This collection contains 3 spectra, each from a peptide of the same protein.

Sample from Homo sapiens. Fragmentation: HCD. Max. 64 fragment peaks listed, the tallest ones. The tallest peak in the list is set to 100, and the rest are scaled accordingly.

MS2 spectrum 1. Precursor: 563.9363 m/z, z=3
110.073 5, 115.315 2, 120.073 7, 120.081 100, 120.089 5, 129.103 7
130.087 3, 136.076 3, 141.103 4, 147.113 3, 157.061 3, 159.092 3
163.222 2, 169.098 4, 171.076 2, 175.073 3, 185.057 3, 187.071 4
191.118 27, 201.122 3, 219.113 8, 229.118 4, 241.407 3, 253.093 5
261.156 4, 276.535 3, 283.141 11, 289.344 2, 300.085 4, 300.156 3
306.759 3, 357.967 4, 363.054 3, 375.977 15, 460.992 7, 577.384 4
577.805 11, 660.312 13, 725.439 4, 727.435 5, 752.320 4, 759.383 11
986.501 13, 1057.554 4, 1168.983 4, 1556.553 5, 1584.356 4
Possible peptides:
1. FADSDPANIVHDFNK (confidence 0.99)
Annotation:
147.11: y_1+
261.16: y_2+
660.31: y_5+
759.38: y_6+
986.50: y_8+
1057.55: y_9+
577.81: y_10++
219.11: b_2+
129.10: y_1-H2O+
130.09: y_1-NH3+
191.12: a_2+
141.10: internal PA-CO
169.10: internal PA
187.07: internal AD
253.09: internal HD
283.14: internal PAN
110.07: imm. H
120.08: imm. F

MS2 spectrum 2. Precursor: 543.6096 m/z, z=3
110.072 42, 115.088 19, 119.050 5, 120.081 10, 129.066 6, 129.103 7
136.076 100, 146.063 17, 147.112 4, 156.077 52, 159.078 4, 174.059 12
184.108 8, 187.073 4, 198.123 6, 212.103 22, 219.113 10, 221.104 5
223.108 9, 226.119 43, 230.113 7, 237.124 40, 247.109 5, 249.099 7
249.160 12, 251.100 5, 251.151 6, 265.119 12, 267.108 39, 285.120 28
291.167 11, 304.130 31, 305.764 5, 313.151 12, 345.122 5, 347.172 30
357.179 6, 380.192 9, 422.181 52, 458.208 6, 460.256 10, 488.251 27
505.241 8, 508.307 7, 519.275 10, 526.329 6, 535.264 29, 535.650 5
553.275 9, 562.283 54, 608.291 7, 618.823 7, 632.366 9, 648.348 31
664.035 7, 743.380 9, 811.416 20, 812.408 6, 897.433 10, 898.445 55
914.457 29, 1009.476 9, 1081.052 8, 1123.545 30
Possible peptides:
1. AGTYLPQSYLIHEH (confidence 0.99)
Annotation:
156.08: y_1+
285.12: y_2+
422.18: y_3+
535.26: y_4+
648.35: y_5+
811.42: y_6+
898.45: y_7+
1123.55: y_9+
562.28: y_9++
618.82: y_10++
129.07: b_2+
230.11: b_3+
267.11: y_2-H2O+
1009.48: y_8-NH3+
505.24: y_8-NH3++
553.28: y_9-H2O++
212.10: b_3-H2O+
488.25: b_5-H2O+
159.08: internal GT
198.12: internal PQ-CO
226.12: internal PQ
237.12: internal TY-CO
247.11: internal TY-H2O
251.15: internal IH
265.12: internal TY
313.15: internal PQS
380.19: internal IHE
110.07: imm. H
136.08: imm. Y

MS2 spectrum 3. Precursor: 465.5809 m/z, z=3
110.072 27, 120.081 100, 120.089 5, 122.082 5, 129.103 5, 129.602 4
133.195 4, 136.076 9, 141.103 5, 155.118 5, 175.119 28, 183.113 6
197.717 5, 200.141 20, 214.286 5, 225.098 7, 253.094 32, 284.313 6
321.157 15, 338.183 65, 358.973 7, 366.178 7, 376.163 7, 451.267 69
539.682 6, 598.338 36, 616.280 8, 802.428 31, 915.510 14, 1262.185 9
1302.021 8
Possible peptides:
1. NIDHLGFFIYR (confidence 0.99)
Annotation:
175.12: y_1+
338.18: y_2+
451.27: y_3+
598.34: y_4+
802.43: y_6+
915.51: y_7+
321.16: y_2-NH3+
200.14: a_2+
225.10: internal DH-CO
253.09: internal DH
366.18: internal IDH
110.07: imm. H
120.08: imm. F
136.08: imm. Y

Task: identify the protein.
Integral membrane protein 2B (ITM2B, Q9Y287).

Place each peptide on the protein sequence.
FADSDPANIVHDFNK (137-151), AGTYLPQSYLIHEH (189-202), NIDHLGFFIYR (211-221).

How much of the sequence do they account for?
Residue count: 40 covered of 266 total (15%).